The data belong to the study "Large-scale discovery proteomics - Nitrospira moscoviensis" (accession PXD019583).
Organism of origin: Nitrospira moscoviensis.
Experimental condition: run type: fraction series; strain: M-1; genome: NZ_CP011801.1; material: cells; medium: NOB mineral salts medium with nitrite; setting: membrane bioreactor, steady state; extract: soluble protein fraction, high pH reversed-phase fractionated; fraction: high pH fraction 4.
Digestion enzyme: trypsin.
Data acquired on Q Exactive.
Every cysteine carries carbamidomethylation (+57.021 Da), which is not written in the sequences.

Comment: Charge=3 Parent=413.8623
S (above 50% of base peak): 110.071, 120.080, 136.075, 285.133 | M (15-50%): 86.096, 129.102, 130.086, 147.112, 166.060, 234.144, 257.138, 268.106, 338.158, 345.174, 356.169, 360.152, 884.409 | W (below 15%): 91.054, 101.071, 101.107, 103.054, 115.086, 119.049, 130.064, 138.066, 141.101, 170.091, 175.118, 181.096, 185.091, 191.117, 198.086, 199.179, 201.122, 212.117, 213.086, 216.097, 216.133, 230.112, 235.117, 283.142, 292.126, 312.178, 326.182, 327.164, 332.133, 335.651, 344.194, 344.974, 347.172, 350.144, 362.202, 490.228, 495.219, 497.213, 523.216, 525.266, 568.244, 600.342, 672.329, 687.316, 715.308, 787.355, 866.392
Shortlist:
* AFHPDFYQSK [confident, 99%]
PTMs: none
Molecular formula: C59H78N14O16
Monoisotopic mass: 1238.5720 Da
Intensity explained: 79%
Cleavages seen: 7 of 9
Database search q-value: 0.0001
Protein match: Co-chaperone protein HscB (Hsc20) (hscB, A0A0K2GIA3)
Neutral mass: 1238.565 Da
Residues whose order the peaks leave open: A1-H3
Peak assignments: 136.075 immonium Y; 120.080 immonium F; 110.071 immonium H; 285.133 int FH; 129.102 y1-H2O; 345.174 y3-NH3; 356.169 b3; 234.144 y2; 257.138 int FH-CO; 147.112 y1; 338.158 b3-H2O; 360.152 int PDF; 884.409 y7; 130.086 y1-NH3; 213.086 int PD; 344.194 y3-H2O; 568.244 b5; 101.071 immonium Q; 525.266 y4; 362.202 y3; 292.126 int YQ; 672.329 y5; 198.086 int QS-H2O; 191.117 a2; 216.133 y2-H2O; 715.308 b6; 235.117 int HP; 687.316 a6; 185.091 int PD-CO; 497.213 int FHPD; 787.355 y6; 350.144 int HPD; 216.097 int QS; 866.392 y7-H2O; 523.216 int PDFY; 101.107 immonium K